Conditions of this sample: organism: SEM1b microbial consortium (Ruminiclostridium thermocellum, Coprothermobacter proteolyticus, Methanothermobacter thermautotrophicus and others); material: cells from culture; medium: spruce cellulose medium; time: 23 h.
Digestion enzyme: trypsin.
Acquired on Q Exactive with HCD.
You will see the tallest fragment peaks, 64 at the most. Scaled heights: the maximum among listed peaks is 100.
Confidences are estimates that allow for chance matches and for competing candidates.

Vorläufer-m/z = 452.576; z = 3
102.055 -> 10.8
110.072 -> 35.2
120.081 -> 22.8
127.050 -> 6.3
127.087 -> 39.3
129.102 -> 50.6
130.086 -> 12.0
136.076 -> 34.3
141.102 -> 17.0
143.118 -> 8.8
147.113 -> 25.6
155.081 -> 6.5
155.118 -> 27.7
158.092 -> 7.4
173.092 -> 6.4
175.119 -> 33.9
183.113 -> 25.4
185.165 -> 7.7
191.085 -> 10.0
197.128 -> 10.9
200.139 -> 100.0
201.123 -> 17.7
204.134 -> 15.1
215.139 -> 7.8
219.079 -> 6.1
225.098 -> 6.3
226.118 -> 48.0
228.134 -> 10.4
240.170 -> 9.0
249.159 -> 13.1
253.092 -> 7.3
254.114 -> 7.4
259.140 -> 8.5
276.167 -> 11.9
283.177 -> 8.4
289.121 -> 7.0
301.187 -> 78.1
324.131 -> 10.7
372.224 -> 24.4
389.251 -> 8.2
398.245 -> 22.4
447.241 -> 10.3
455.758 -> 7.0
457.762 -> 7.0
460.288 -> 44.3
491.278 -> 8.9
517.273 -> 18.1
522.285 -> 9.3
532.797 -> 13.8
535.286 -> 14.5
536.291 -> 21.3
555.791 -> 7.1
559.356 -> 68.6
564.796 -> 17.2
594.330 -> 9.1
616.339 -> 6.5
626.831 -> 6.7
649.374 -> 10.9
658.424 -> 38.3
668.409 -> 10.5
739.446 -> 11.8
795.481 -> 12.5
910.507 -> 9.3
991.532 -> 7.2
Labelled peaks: 110.072 -> imm. H; 158.092 -> y1-NH3; 175.119 -> y1; 191.085 -> int. M[Oxidation]A-CO; 197.128 -> int. IT-H2O; 200.139 -> a2; 215.139 -> int. IT; 219.079 -> int. M[Oxidation]A; 225.098 -> int. N[Deamidated]H-CO; 228.134 -> b2; 253.092 -> int. N[Deamidated]H; 259.140 -> y2-NH3; 276.167 -> y2; 324.131 -> int. AN[Deamidated]H; 372.224 -> y3-NH3; 389.251 -> y3; 398.245 -> y7++; 447.241 -> y8-NH3++; 455.758 -> y8++; 460.288 -> y4; 491.278 -> y9++; 532.797 -> y10-CH4SO++; 555.791 -> y10-H2O++; 559.356 -> y5; 564.796 -> y10++; 658.424 -> y6; 795.481 -> y7; 910.507 -> y8
First choice: NIM[Oxidation]AN[Deamidated]HVVAITR, 0.99
PTMs: oxidation on M3 and deamidation on N5
Intensity explained: 47%
Protein match: Methyl-coenzyme M reductase II subunit beta (mrtB, P21111)
Organism: Methanothermobacter thermautotrophicus
Neutral mass: 1354.706 Da
Stretches of unproven order: N1-I2